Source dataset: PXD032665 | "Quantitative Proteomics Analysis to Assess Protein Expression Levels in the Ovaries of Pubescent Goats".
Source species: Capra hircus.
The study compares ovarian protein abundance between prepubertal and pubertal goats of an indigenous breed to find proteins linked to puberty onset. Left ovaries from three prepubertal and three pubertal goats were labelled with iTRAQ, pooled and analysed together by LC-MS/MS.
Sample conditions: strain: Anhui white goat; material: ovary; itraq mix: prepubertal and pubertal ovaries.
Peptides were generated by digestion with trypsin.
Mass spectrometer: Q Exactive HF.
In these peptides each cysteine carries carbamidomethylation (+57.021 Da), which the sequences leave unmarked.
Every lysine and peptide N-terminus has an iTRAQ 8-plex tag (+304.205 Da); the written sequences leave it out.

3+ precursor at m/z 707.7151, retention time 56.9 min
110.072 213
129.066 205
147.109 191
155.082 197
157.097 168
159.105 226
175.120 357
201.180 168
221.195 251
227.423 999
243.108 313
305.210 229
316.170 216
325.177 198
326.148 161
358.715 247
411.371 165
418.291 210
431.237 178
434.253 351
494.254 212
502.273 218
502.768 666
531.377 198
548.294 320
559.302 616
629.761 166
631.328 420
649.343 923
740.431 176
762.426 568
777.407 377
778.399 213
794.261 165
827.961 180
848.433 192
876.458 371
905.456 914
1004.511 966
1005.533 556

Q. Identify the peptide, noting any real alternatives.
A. {"ENTLNQLVGAAFGAAGQR": "firm, 99%"}

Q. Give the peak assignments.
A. 129.07 -> internal GA | 157.10 -> internal VG | 175.12 -> y1 | 243.11 -> internal NQ | 305.21 -> cleaved tag | 431.24 -> y4 | 434.25 -> b1 | 494.25 -> y11-NH3^2+ | 502.27 -> y5 | 502.77 -> y11^2+ | 548.29 -> b2 | 559.30 -> y6 | 631.33 -> b3-H2O | 649.34 -> b3 | 762.43 -> b4 | 777.41 -> y8 | 848.43 -> y9 | 876.46 -> b5 | 905.46 -> y10 | 1004.51 -> y11

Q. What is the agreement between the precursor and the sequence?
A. We calculate m/z 707.7166, so the error is -2.2 ppm.

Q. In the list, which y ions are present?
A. y1, y4, y5, y6, y8, y9, y10 and y11.